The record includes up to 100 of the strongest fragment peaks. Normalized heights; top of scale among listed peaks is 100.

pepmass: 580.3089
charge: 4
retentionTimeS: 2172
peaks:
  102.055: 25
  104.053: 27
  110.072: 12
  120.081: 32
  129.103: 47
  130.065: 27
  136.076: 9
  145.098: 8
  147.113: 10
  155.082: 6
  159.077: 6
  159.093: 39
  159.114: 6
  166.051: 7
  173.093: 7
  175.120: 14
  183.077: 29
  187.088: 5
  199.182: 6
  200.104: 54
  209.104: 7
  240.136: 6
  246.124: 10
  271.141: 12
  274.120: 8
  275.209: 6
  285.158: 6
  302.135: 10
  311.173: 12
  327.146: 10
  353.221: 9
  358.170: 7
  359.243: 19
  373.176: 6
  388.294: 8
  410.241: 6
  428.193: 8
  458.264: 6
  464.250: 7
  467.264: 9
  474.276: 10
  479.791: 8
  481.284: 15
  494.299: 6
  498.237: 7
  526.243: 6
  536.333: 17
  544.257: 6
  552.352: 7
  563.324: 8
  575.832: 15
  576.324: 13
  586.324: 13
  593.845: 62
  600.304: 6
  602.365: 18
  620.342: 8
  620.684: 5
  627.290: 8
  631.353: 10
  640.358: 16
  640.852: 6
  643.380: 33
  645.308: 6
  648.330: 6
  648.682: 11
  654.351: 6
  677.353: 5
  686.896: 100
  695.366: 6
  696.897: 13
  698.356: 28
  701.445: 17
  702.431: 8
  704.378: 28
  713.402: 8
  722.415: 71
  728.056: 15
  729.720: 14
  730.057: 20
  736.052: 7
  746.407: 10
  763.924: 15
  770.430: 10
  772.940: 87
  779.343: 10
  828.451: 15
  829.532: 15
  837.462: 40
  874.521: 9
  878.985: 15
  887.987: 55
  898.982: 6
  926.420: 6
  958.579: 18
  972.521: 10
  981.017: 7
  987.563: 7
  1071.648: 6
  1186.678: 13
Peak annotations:
- 175.120: y1
- 359.243: y3
- 474.276: y4
- 602.365: y5
- 829.532: y7
- 958.579: y8
- 479.791: y8^2
- 1071.648: y9
- 536.333: y9^2
- 1186.678: y10
- 593.845: y10^2
- 643.380: y11^2
- 686.896: y12^2
- 458.264: y12^3
- 722.415: y13^2
- 772.940: y14^2
- 837.462: y15^2
- 887.987: y16^2
- 981.017: y17^2
- 654.351: y17^3
- 200.104: b2
- 271.141: b3
- 358.170: b4
- 544.257: b5
- 645.308: b6
- 713.402: y13-18^2
- 763.924: y14-18^2
- 828.451: y15-18^2
- 878.985: y16-18^2
- 972.521: y17-17^2
- 183.077: b2-17
- 526.243: b5-18
- 627.290: b6-18
- 145.098: int. TA-28
- 155.082: int. TA-18
- 159.077: int. AS
- 173.093: int. TA
- 246.124: int. SW-28
- 274.120: int. SW
- 302.135: int. ETA
- 373.176: int. ASVD
- 102.055: imm(E)
- 159.093: imm(W)
Proposed peptide: AQASWTETASVDIEKVKDAIR, secure
Modifications: none
Molecular formula: C100H164N28O35
Calculated mass: 2317.1914 Da
Matched intensity: 58%
Backbone bonds with an ion: 17 of 20
Protein: Mercuric transport protein periplasmic component (merP, Q729M5)
Organism: Nitratidesulfovibrio vulgaris
Measured neutral mass: 2317.206 Da
Residues whose order the peaks leave open: A1-Q2, K15-V16, A19-I20

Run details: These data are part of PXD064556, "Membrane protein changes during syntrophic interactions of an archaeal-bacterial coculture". The study's record names Nitratidesulfovibrio vulgaris str. Hildenborough and Methanococcus maripaludis S2. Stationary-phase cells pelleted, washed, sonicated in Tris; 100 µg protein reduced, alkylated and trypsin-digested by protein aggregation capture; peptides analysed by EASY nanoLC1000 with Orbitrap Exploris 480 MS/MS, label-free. Sample conditions: material: whole cells; medium: CCMA medium, anaerobic, 37 °C; time: stationary phase. The protease here was trypsin. Instrument used: Orbitrap Exploris 480. Fragmentation used: HCD.